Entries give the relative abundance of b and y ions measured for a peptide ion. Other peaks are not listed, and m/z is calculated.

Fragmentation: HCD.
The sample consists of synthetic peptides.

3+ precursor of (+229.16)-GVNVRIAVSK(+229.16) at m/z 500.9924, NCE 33
287.192 (69) = b1
376.276 (586) = y1
378.240 (861) = b5++
386.260 (172) = b2
434.782 (103) = b6++
451.803 (69) = y6++
463.308 (964) = y2
470.301 (172) = b7++
500.303 (999) = b3
558.359 (69) = y8++
562.376 (551) = y3
599.371 (172) = b4
607.893 (103) = y9++
633.413 (655) = y4
746.497 (551) = y5

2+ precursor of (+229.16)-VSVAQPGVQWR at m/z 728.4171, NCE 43
175.119 (799) = y1
323.177 (10) = y5++
329.239 (799) = b1
361.198 (240) = y2
416.271 (999) = b2
471.251 (30) = y8++
489.257 (110) = y3
515.339 (709) = b3
586.376 (769) = b4
588.325 (40) = y4
645.347 (50) = y5
714.435 (639) = b5
742.399 (420) = y6
811.488 (10) = b6
868.509 (150) = b7
870.458 (40) = y7
941.495 (150) = y8
967.577 (40) = b8
1040.564 (90) = y9
1095.636 (10) = b9
1127.596 (250) = y10

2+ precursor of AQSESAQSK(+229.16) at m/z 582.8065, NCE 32
200.103 (559) = b2
287.135 (220) = b3
376.276 (270) = y1
416.178 (100) = b4
463.308 (999) = y2
483.259 (130) = y7++
591.366 (899) = y3
662.403 (420) = y4
749.435 (709) = y5
878.478 (220) = y6
965.510 (679) = y7

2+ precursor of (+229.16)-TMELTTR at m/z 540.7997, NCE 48
175.119 (989) = y1
276.167 (170) = y2
331.218 (569) = b1
377.214 (100) = y3
462.258 (470) = b2
490.298 (210) = y4
591.301 (999) = b3
619.341 (40) = y5
704.385 (140) = b4
750.381 (50) = y6
805.433 (20) = b5

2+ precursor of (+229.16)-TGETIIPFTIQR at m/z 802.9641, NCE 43
175.119 (669) = y1
303.178 (150) = y2
331.218 (250) = b1
381.219 (20) = y6++
388.239 (150) = b2
416.262 (100) = y3
517.282 (509) = b3
618.330 (999) = b4
664.378 (20) = y5
731.414 (859) = b5
761.430 (350) = y6
844.498 (430) = b6
874.515 (80) = y7
987.599 (50) = y8
1088.646 (90) = y9
1217.689 (10) = y10
1274.710 (60) = y11

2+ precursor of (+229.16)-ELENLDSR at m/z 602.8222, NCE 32
175.119 (170) = y1
262.151 (999) = y2
359.213 (100) = b1
472.297 (50) = b2
601.339 (70) = b3
715.382 (50) = b4
828.466 (30) = b5
846.432 (30) = y7
943.493 (200) = b6
1030.525 (20) = b7

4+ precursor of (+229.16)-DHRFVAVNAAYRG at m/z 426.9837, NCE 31
232.140 (40) = y2
233.624 (10) = y4++
295.503 (20) = b5+++
319.182 (60) = b6+++
319.682 (40) = b3++
345.197 (170) = b1
390.219 (10) = b8+++
393.216 (50) = b4++
395.204 (619) = y3
442.751 (210) = b5++
466.241 (360) = y4
478.269 (999) = b6++
527.803 (340) = b7++
537.278 (170) = y5
584.825 (400) = b8++
612.336 (40) = y11++
620.343 (60) = b9++
651.321 (70) = y6